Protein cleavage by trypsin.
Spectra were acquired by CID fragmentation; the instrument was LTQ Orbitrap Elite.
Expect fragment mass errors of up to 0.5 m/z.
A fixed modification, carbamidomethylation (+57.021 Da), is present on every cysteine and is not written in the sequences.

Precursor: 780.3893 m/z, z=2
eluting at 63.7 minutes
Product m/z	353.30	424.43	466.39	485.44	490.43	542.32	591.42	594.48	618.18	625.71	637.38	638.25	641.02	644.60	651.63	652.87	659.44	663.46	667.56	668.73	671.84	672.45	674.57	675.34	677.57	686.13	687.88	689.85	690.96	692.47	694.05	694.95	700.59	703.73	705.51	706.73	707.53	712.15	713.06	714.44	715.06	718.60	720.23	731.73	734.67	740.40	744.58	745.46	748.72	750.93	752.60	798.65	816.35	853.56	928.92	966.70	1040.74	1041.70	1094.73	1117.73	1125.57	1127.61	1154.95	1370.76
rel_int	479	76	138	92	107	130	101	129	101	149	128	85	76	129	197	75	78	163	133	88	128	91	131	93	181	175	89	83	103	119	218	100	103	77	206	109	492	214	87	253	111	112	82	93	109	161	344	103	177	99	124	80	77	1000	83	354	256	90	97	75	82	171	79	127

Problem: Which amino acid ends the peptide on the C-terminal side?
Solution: Arginine (R)

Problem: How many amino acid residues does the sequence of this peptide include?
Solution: The peptide has 13 residues.

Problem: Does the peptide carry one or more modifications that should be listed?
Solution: Reportable modification: yes; cyclisation to pyroglutamate on the N-terminus and oxidation on M9.

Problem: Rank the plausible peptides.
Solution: [Gln->pyro-Glu]-QLQLQISEM[Oxidation]SDLR
Chance of being right: 0.99
Other contenders: nothing close

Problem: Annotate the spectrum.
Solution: 853.56 (y7), 707.53 (b6), 353.30 (b3), 966.70 (y8), 466.39 (b4), 594.48 (b5), 637.38 (y5), 490.43 (y4), 1094.73 (y9), 659.44 (y11-H2O++)

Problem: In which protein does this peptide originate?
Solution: Protein timeless (tim, P49021), residues 716 to 728.

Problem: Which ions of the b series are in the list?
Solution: b3, b4, b5 and b6.